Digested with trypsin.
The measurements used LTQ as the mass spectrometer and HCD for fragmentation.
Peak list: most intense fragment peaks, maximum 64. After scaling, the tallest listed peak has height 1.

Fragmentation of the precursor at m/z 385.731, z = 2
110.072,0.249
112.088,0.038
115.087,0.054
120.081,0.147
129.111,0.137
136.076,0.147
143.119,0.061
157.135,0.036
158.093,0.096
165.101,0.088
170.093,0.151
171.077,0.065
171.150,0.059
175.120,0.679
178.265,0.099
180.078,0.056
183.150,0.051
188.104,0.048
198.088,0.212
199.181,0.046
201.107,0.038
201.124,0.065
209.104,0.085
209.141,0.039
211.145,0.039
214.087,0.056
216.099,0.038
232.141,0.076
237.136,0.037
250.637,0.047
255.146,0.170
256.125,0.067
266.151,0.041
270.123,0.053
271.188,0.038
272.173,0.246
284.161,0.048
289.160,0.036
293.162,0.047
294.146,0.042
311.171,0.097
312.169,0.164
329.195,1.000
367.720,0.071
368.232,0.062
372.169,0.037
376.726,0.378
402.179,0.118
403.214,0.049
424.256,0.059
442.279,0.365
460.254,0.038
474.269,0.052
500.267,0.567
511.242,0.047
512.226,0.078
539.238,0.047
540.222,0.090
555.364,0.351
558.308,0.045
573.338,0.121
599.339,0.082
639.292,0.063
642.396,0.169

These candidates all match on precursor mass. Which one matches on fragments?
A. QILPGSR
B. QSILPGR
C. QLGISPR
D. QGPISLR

Option B, QSILPGR. Matched ions (b and y): 2 for A, 7 for B, 3 for C and 2 for D.

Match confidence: 0.99
Marked peaks: 329.20 = y3 | 175.12 = y1 | 376.73 = precursor-18^2+ | 442.28 = y4 | 555.36 = y5 | 198.09 = b2-18 | 642.40 = y6 | 312.17 = y3-17 | 311.17 = b3-18 | 158.09 = y1-17 | 232.14 = y2 | 201.12 = internal-SI | 424.26 = b4-18 | 183.15 = internal-LP-28 | 188.10 = a2 | 211.15 = internal-LP | 216.10 = b2 | 112.09 = imm. R-17